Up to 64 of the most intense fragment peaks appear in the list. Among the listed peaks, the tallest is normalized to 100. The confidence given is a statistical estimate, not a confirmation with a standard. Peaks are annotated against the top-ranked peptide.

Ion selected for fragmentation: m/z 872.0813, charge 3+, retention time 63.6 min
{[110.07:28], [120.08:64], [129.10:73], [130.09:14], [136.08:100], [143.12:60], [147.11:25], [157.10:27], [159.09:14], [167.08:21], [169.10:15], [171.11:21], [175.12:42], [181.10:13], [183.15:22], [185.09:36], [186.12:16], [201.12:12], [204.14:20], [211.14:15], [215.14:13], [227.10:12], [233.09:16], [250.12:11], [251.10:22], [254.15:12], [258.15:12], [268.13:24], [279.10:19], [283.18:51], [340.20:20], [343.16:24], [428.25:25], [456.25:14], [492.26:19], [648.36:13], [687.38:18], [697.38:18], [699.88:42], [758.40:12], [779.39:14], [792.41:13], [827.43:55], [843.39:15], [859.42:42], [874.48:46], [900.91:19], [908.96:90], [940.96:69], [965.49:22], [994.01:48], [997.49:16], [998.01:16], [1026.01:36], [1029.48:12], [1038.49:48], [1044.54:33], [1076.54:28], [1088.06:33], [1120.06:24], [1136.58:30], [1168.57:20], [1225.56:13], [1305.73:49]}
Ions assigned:
y1+ +R	175.12
y4+ +PGY	492.26
y5+ +R	648.36
y11++	699.88
y14++ +GM[Oxidation]D	859.42
y15++ +Y	940.96
y17++ +GI	1026.01
y18++ +T	1076.54
y19++ +S	1120.06
y20++ +P	1168.57
y20+++	779.39
b2+ +YD	279.10
y14-CH4SO++	827.43
y15-CH4SO++	908.96
y17-CH4SO++	994.01
y18-CH4SO++	1044.54
y19-CH4SO++	1088.06
y20-CH4SO++	1136.58
a2+	251.10
internal PSTG	343.16
internal PSTGI	456.25
imm(F)	120.08
imm(Y)	136.08
Rank 1: YDPSTGIYGM[Oxidation]DFYVVLERPGYR
ID confidence: 99%
Also possible: none found
Molecular formula: C120H172N28O36S | Precursor mass error: +0.4 ppm | Matched intensity: 48% | Cleavages seen: 10 of 21 | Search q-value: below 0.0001 | Measured neutral mass: 2613.222 Da | Residues the ladder does not order: Y1-D2, G6-I7, G9-D11, F12-E17, P19-Y21

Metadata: Protease: trypsin. Frag. method: HCD.